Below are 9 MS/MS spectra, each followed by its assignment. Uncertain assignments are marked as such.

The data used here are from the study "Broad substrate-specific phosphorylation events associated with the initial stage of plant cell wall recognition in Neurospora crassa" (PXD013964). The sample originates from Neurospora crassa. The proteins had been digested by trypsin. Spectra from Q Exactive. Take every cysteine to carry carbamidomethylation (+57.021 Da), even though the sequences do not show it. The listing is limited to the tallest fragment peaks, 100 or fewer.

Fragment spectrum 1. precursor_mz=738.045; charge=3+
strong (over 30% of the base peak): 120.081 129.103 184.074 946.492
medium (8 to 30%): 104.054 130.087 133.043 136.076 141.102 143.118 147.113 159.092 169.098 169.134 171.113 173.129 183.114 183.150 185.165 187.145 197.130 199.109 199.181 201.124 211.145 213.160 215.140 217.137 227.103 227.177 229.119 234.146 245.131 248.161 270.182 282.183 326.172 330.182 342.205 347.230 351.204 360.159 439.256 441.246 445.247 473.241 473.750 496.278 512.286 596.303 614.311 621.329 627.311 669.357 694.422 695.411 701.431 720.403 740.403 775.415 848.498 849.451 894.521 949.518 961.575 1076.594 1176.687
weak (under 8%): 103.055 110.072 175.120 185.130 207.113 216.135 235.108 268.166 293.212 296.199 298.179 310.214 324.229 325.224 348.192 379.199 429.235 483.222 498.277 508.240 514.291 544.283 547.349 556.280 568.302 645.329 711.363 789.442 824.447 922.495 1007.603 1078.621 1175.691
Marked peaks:
120.081,Imm-F
946.492,y8
129.103,y1-18
360.159,b3
326.172,PEV internal
217.137,a2
147.113,y1
720.403,y6
621.329,y5
104.054,Imm-M
245.131,b2
473.241,b4
133.043,Imm-C(cam)
740.403,b7-18
849.451,y7
130.087,y1-17
342.205,DLL internal
445.247,a4
473.750,y8^2
439.256,PEVL internal
568.302,PEVLE internal
379.199,y3
508.240,y4
Suggested sequence: IMDLLATLCSFPEVLETMK isolated at M+1
Posterior probability: 98%
Not ruled out: none in contention
Observed mass: 2211.113 Da (M+1 peak)

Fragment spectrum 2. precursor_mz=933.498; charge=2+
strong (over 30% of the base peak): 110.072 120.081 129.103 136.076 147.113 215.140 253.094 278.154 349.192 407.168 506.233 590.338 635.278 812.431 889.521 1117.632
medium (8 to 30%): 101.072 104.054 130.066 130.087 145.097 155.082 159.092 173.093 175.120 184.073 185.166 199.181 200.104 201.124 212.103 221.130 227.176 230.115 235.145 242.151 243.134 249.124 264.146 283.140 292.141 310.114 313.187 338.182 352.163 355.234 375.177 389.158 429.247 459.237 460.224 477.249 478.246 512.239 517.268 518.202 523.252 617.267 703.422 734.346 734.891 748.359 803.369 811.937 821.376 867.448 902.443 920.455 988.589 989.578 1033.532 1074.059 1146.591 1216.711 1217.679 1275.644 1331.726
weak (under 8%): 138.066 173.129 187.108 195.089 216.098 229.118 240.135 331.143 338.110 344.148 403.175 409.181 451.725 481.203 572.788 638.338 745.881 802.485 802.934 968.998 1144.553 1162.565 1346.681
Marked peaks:
110.072,Imm-H
407.168,PGHD internal
129.103,y1-18
147.113,y1
278.154,y2
889.521,y8
1117.632,y10
215.140,a2
349.192,y3
590.338,y5
635.278,PGHDVE internal
292.141,PGH internal
477.249,y4
1331.726,y12
101.072,Imm-Q
988.589,y9
460.224,y4-17
130.087,y1-17
734.891,y13^2
811.937,y15^2
1216.711,y11
243.134,b2
703.422,y6
310.114,GHD internal
523.252,b10-18^2
459.237,y4-18
355.234,LLQ internal
104.054,Imm-M
1275.644,b12
352.163,HDV internal
748.359,b7
313.187,LQA internal
867.448,y16-18^2
802.934,y15-18^2
1144.553,b11-18
481.203,HDVE internal
572.788,b11-18^2
638.338,b12^2
409.181,GHDV internal
344.148,DVE internal
1162.565,b11
331.143,QAM internal
802.485,y7
Suggested sequence: IEPGHDVEVSVLLQAMK isolated at M+1
Posterior probability: 99%
Not ruled out: none in contention
Observed mass: 1864.981 Da (M+1 peak)

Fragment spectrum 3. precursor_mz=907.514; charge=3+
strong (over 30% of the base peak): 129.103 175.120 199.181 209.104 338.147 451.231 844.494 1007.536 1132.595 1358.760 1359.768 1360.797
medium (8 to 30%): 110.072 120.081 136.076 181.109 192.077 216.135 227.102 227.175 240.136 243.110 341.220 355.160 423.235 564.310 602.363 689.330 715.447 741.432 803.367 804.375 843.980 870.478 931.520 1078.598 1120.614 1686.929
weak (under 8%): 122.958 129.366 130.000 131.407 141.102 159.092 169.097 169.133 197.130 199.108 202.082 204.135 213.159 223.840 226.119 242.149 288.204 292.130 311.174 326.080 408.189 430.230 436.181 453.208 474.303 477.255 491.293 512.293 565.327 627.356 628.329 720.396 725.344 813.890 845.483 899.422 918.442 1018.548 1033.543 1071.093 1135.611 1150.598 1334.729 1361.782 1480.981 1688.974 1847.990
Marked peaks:
338.147,b3
209.104,b2
451.231,b4
1007.536,y8
175.120,y1
110.072,Imm-H
1120.614,y9
181.109,a2
564.310,b5
240.136,APA internal
741.432,y6
843.980,y15^2
423.235,a4
870.478,y7
1078.598,y20^2
1033.543,b10
1334.729,y11
311.174,b6^2
491.293,y4
720.396,b7
226.119,b4^2
628.329,b13-17^2
Suggested sequence: AHELIGVNQAPAALTLLHEHITSKR isolated at M+1
Posterior probability: 99%
Not ruled out: none in contention
Observed mass: 2719.520 Da (M+1 peak)

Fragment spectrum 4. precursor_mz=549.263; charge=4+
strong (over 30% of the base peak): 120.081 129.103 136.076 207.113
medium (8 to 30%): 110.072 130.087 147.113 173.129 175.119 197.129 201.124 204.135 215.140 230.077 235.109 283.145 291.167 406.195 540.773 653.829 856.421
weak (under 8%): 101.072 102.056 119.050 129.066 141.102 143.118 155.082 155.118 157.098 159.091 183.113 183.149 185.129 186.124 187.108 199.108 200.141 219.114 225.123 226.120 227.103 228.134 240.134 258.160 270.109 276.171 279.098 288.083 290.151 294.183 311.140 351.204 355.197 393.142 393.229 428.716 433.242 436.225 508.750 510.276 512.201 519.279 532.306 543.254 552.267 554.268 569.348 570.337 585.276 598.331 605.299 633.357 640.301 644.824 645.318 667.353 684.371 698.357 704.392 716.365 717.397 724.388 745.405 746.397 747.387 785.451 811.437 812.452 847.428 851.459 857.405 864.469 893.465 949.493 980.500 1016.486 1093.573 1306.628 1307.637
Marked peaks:
136.076,Imm-Y
120.081,Imm-F
129.103,y1-18
207.113,a2
653.829,y12^2
147.113,y1
283.145,YF-28 internal
110.072,Imm-H
130.087,y1-17
204.135,y2
291.167,y3
230.077,DN internal
235.109,b2
406.195,y4
393.142,YDN internal
640.301,y6
519.279,y9^2
200.141,NL-28 internal
645.318,y12-17^2
186.124,y2-18
270.109,PGD internal
605.299,y11^2
667.353,PGDQRL internal
554.268,PGDQR internal
279.098,YD internal
510.276,y9-18^2
543.254,y5
436.225,y12^3
101.072,Imm-Q
155.082,PG internal
228.134,NL internal
644.824,y12-18^2
311.140,YF internal
187.108,y2-17
Suggested sequence: AYFYDNLPGDQRLPHDSGK isolated at M+1
Posterior probability: 80%
Not ruled out: AYFYDN(deam)LPGDQRLPHDSGK [20%]
The 1 Da shift has two readings: isotope or deamidation.
Observed mass: 2193.023 Da (M+1 peak)

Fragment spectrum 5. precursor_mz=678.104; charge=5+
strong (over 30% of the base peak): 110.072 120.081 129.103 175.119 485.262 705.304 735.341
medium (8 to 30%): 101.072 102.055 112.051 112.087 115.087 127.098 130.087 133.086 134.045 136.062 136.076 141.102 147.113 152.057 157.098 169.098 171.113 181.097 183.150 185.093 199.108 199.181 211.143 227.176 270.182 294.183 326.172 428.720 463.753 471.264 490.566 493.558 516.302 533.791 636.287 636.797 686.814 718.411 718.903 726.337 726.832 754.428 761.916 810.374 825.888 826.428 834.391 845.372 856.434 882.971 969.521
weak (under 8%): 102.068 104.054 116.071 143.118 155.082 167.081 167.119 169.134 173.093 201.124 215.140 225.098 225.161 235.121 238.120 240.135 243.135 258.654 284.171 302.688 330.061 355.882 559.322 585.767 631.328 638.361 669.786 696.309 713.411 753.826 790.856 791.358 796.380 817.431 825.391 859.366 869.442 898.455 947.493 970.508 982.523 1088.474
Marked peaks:
110.072,Imm-H
735.341,y13^2
175.119,y1
705.304,b19^3
169.098,b2
141.102,a2
636.287,y11^2
686.814,y12^2
490.566,y13^3
834.391,y15^2
726.832,y13-17^2
112.087,Imm-R-17
726.337,y13-18^2
825.888,y15-18^2 M+1
516.302,y4
810.374,b15-98^2
859.366,b15^2
631.328,y5
258.654,y4^2
585.767,y10^2
753.826,b14-98^2
825.391,y15-18^2
238.120,b3-18
Suggested sequence: APSHWDSAVHHDS(ph)PLPTPTTATHDDDANRR isolated at M+2
Posterior probability: 40%
Not ruled out: APS(ph)HWDSAVHHDSPLPTPTTATHDDDANRR isolated at M+2 [25%]; APSHWDS(ph)AVHHDSPLPTPTTATHDDDANRR isolated at M+2 [20%]
Localization is not certain.
Observed mass: 3385.484 Da (M+2 peak)

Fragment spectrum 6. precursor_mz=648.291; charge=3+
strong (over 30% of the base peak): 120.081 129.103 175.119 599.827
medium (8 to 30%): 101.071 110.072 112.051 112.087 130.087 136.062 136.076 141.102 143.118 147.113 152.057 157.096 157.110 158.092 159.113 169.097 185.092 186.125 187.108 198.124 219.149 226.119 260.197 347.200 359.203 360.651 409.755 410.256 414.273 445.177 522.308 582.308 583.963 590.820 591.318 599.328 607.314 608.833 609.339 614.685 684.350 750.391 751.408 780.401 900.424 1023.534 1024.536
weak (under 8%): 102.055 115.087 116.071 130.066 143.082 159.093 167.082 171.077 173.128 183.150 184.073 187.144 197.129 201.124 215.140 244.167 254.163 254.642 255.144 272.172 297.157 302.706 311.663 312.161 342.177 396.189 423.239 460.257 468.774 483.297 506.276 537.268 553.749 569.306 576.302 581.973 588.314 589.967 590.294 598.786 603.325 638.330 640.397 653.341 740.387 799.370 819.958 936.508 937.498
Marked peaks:
175.119,y1
120.081,Imm-F
101.071,Imm-Q
684.350,y5
112.087,Imm-R-17
900.424,y7
157.110,y1-18
158.092,y1-17
537.268,y4
799.370,y6
423.239,y3
Suggested sequence: SRQSSNT(ph)SLTDFNTFR isolated at M+2
Posterior probability: 15%
Not ruled out: SRQSSNTS(ph)LTDFNTFR isolated at M+2 [10%]; S(ph)RQSSNTSLTDFNTFR isolated at M+2 [10%]; SRQS(ph)SNTSLTDFNTFR isolated at M+2 [5%]
Localization is not certain.
Observed mass: 1941.851 Da (M+2 peak)

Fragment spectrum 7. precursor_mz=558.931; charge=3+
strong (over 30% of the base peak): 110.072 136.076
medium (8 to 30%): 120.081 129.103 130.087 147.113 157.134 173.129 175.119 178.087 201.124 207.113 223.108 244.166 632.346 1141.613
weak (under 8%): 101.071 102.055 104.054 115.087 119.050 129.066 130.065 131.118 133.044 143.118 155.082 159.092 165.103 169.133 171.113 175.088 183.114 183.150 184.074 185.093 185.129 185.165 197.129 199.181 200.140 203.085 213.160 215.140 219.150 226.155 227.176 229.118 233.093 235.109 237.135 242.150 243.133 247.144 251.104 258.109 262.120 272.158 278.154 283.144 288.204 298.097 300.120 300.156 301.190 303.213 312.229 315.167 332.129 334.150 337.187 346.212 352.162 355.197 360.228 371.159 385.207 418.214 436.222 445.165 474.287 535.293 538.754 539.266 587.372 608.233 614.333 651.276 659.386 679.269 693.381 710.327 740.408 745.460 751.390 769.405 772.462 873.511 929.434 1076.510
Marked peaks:
136.076,Imm-Y
110.072,Imm-H
129.103,y1-18
632.346,y6
120.081,Imm-F
173.129,SI-28 internal
157.134,IA-28 internal
223.108,a2
147.113,y1
201.124,SI internal
130.087,y1-17
207.113,AY-28 internal
185.129,IA internal
251.104,b2
436.222,y4
235.109,AY internal
104.054,Imm-M
1076.510,y9
769.405,y7
298.097,CH internal
197.129,PV internal
751.390,y7-18
929.434,y8
133.044,Imm-C(cam)
278.154,y2
445.165,FCH internal
614.333,y6-18
169.133,PV-28 internal
233.093,b2-18
355.197,PVGT internal
385.207,y7^2
608.233,YFCH internal
418.214,y4-18
183.114,SI-18 internal
538.754,y9^2
535.293,y5
Suggested sequence: YSIAYFCHPVGTMK isolated at M+1
Posterior probability: 99%
Not ruled out: none in contention
Observed mass: 1673.771 Da (M+1 peak)

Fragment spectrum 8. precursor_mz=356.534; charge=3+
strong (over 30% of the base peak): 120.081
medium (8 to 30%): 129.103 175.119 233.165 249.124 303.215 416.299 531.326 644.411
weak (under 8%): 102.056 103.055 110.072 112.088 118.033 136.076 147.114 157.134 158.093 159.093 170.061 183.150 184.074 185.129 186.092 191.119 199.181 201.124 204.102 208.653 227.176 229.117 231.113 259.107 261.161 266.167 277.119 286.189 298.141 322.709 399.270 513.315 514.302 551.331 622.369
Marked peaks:
120.081,Imm-F
531.326,y4
249.124,a2
416.299,y3
233.165,FL-28 internal
303.215,y2
644.411,y5
129.103,y1-18
277.119,b2
208.653,y3^2
102.056,Imm-E
286.189,y2-17
322.709,y5^2
229.117,LD internal
266.167,y4^2
201.124,LD-28 internal
514.302,y4-17
147.114,y1
399.270,y3-17
259.107,b2-18
261.161,FL internal
513.315,y4-18
112.088,Imm-R-17
Suggested sequence: FEFLDLRK
Posterior probability: 99%
Not ruled out: none in contention
Observed mass: 1066.580 Da

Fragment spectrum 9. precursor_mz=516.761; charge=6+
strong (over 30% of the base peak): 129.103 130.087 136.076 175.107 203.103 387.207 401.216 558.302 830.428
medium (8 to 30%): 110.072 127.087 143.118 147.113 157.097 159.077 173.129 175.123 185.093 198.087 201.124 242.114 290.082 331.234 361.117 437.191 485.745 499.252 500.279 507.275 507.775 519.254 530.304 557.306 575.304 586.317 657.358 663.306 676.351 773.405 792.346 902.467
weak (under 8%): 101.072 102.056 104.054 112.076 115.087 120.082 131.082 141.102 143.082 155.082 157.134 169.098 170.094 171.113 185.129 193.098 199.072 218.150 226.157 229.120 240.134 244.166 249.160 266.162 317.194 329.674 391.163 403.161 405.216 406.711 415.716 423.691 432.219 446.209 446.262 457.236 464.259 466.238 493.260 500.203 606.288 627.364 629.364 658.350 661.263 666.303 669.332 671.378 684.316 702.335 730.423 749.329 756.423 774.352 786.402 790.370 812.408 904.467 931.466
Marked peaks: none
Suggested sequence: no peptide assigned
Observed mass: 3094.522 Da